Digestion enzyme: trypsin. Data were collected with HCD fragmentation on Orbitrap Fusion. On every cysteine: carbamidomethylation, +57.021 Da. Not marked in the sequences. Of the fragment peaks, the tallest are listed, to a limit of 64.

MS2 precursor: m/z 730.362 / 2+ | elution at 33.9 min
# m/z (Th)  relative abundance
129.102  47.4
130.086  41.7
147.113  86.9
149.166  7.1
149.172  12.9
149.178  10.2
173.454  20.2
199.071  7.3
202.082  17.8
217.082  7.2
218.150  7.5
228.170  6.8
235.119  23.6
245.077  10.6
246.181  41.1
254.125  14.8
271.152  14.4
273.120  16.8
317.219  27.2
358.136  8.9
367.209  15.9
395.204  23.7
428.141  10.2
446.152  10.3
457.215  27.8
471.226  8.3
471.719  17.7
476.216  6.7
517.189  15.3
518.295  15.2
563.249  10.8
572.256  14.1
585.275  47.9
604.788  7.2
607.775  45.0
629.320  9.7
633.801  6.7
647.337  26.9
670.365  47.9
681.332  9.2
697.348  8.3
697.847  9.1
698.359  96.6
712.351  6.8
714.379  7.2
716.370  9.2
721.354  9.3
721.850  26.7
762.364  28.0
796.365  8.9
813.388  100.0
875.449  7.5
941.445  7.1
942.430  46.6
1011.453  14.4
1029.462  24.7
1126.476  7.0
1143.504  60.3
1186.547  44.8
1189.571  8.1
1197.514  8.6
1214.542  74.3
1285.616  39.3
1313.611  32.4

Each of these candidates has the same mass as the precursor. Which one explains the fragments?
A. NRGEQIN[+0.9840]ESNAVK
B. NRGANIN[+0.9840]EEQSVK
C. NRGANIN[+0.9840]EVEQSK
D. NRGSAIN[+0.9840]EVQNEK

A, i.e. NRGEQIN[+0.9840]ESNAVK.

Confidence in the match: near certain
Ions assigned: y1+ (147.113); y2+ (246.181); y3+ (317.219); y5+ (518.295); y6+ (647.337); y7+ (762.364); y8+ (875.449); y11+ (1189.571); b2+ (271.152); b4+ (457.215); b5+ (585.275); b6+ (698.359); b7+ (813.388); b8+ (942.430); b8++ (471.719); b9+ (1029.462); b10+ (1143.504); b10++ (572.256); b11+ (1214.542); b11++ (607.775); b12+ (1313.611); y1-H2O+ (129.102); y1-NH3+ (130.086); y2-H2O+ (228.170); b2-NH3+ (254.125); b6-NH3+ (681.332); b7-NH3+ (796.365); b9-H2O+ (1011.453); b10-NH3+ (1126.476); b10-H2O++ (563.249); b11-NH3+ (1197.514); a6+ (670.365); a11+ (1186.547); a12+ (1285.616); prec-H2O++ (721.354); prec-NH3++ (721.850); internal ES-H2O (199.071); internal SN (202.082); internal ES (217.082); internal N[+0.9840]E (245.077); internal SNA (273.120); internal N[+0.9840]ESN (446.152)